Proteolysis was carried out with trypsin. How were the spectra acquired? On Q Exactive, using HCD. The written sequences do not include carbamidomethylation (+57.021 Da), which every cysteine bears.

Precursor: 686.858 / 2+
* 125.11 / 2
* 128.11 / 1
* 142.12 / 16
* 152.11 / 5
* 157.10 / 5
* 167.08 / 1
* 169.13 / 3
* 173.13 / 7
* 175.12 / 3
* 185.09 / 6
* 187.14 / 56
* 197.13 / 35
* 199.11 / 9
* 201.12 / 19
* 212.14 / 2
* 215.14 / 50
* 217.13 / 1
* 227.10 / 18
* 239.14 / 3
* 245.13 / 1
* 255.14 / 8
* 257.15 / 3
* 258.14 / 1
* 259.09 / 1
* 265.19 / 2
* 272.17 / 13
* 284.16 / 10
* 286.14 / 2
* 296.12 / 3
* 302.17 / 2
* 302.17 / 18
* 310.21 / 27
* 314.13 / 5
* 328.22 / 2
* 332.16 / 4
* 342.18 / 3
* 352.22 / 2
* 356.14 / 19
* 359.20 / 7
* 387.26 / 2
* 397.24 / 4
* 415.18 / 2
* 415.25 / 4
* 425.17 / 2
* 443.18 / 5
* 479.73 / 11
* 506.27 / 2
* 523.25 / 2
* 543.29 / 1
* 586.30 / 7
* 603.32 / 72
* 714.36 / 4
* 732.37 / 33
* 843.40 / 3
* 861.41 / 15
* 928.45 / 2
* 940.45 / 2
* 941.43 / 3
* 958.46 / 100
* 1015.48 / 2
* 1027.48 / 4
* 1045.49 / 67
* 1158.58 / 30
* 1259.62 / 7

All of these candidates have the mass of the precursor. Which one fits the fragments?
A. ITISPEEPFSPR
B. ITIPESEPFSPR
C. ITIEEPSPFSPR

Pick A, ITISPEEPFSPR.

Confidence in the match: near certain
Fragment annotation: y8 (958.46), y5 (603.32), y9 (1045.49), a2 (187.14), b2 (215.14), b2-H2O (197.13), y6 (732.37), y10 (1158.58), b3-H2O (310.21), internal IS (201.12), internal PEE (356.14), internal TIS (302.17), internal PE (227.10), y7 (861.41), y2 (272.17), y8^2 (479.73), internal TIS-H2O (284.16), internal PE-CO (199.11), y2-NH3 (255.14), y11 (1259.62), y3 (359.20), internal IS-CO (173.13), y5-NH3 (586.30), internal SP (185.09), internal SPEE (443.18), internal SP-CO (157.10), internal SPE (314.13), b4-H2O (397.24), b4 (415.25), internal PFS (332.16), y6-H2O (714.36), y9-H2O (1027.48), y1 (175.12), internal SPE-H2O (296.12), y7-H2O (843.40), y8-NH3 (941.43), y3-NH3 (342.18), y4 (506.27), y9^2 (523.25), b3 (328.22), y8-H2O (940.45), a4 (387.26), internal PF (245.13), internal PF-CO (217.13), internal EE (259.09), internal SP-H2O (167.08)